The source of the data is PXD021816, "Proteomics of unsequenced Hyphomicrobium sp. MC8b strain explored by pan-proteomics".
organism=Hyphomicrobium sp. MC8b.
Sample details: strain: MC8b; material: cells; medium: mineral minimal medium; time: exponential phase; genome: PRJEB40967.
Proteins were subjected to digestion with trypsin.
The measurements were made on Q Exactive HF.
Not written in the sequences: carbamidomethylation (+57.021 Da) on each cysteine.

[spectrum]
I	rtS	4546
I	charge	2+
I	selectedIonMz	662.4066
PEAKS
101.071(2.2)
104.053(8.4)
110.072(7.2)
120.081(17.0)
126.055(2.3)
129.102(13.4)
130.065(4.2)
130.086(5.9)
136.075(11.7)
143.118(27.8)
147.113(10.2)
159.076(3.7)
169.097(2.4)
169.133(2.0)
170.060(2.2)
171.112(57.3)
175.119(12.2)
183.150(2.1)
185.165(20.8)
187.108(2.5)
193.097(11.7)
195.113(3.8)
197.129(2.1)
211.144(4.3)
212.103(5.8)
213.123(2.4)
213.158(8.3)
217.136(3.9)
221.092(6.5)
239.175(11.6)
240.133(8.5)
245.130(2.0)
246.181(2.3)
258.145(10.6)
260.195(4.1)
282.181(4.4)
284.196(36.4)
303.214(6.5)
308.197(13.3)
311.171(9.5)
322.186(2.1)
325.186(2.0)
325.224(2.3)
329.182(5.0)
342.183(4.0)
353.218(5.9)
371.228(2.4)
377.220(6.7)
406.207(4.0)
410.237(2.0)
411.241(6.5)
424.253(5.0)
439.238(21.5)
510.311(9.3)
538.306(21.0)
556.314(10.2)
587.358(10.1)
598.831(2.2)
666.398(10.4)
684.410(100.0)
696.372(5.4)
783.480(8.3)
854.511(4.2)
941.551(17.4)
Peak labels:
mz,ion
147.113,y1
246.181,y2
377.220,y3
587.358,y5
684.410,y6
783.480,y7
854.511,y8
941.551,y9
171.112,b2
284.196,b3
129.102,y1-H2O
130.086,y1-NH3
143.118,a2
159.076,SA internal
169.097,VS-H2O internal
169.133,VP-CO internal
183.150,PL-CO internal
185.165,VL-CO internal
187.108,VS internal
195.113,PP internal
197.129,VP internal
211.144,PL internal
213.158,VL internal
217.136,LM-CO internal
240.133,VSA-H2O internal
245.130,LM internal
258.145,VSA internal
308.197,PPL internal
342.183,PLM internal
371.228,LVSA internal
439.238,PPLM internal
538.306,PPLMV internal
104.053,imm. M
Possible sequences:
  AVLVSAVPPLMVK | 99%
Mods: none
Precursor mass error: -0.7 ppm
Explained intensity: 70%
Measured neutral mass: 1322.799 Da
Order not fixed by the main ion series: A1-V2, P9-L10